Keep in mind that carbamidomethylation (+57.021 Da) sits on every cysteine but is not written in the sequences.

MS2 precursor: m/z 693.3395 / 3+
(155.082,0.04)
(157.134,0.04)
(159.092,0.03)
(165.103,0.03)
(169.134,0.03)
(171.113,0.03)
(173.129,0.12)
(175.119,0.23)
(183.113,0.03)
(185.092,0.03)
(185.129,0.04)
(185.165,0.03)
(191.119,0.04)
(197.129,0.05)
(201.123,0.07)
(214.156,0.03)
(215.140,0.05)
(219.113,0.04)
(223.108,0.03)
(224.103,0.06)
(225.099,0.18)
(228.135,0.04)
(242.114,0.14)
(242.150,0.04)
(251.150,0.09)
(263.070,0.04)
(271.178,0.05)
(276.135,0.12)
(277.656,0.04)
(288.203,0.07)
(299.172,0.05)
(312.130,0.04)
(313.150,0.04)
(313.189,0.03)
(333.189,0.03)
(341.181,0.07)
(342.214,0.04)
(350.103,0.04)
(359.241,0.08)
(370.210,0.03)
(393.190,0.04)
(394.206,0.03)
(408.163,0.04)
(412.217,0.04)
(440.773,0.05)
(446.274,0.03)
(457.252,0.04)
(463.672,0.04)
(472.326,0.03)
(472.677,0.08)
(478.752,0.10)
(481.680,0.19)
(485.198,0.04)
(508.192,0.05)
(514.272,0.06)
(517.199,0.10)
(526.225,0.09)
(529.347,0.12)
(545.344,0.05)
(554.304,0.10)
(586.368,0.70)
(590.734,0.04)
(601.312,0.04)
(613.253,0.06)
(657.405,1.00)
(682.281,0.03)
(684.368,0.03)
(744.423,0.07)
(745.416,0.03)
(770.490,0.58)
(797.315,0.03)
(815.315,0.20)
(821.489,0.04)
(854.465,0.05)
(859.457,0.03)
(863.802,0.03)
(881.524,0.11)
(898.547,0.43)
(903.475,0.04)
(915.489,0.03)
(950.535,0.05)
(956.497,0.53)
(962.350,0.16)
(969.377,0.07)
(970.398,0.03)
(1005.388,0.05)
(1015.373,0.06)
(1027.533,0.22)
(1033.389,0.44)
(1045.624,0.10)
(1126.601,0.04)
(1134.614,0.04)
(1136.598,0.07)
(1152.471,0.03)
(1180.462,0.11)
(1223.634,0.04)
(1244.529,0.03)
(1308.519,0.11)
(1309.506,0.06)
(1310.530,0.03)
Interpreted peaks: 157.134 [IA-CO internal], 171.113 [GL internal], 175.119 [y1+], 185.129 [IA internal], 191.119 [AF-CO internal], 214.156 [QI-CO internal], 219.113 [AF internal], 225.099 [b2+], 228.135 [GGL internal], 242.150 [QI internal], 263.070 [DM(ox) internal], 271.178 [y2-NH3+], 276.135 [FQ internal], 288.203 [y2+], 299.172 [IAGG internal], 312.130 [b3+], 313.189 [QIA internal], 342.214 [y3-NH3+], 350.103 [SDM(ox) internal], 359.241 [y3+], 370.210 [QIAG internal], 393.190 [b4-H2O+], 408.163 [b8++], 472.326 [y4+], 472.677 [b9-H2O++], 481.680 [b9++], 508.192 [b10-H2O++], 517.199 [b10++], 526.225 [b5+], 529.347 [y5+], 586.368 [y6+], 590.734 [b11++], 613.253 [b6+], 657.405 [y7+], 682.281 [b7-H2O+], 770.490 [y8+], 797.315 [b8-H2O+], 815.315 [b8+], 881.524 [y9-NH3+], 898.547 [y9+], 962.350 [b9+], 1015.373 [b10-H2O+], 1033.389 [b10+], 1045.624 [y10+], 1152.471 [a11+], 1180.462 [b11+], 1308.519 [b12+]
ID: SHSVDSSDM(ox)AFQIAGGLALR (firm)
Chemical formula: C87H140N26O31S; Monoisotopic mass: 2076.9899 Da; Precursor mass error: +3.3 ppm; Explained intensity: 66%; From protein: Elongation factor G (FRAAL2131, Q0RNV6); Residues: 609-628; Organism: Frankia alni; Order not shown by the fragments: S1-H2, V4-D5, S7-D8

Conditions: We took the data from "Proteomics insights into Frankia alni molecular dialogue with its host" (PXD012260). Sample organism: Frankia alni ACN14a. Experimental condition: strain: ACN14a. The digest was prepared with trypsin. Instrument for these spectra: Q Exactive.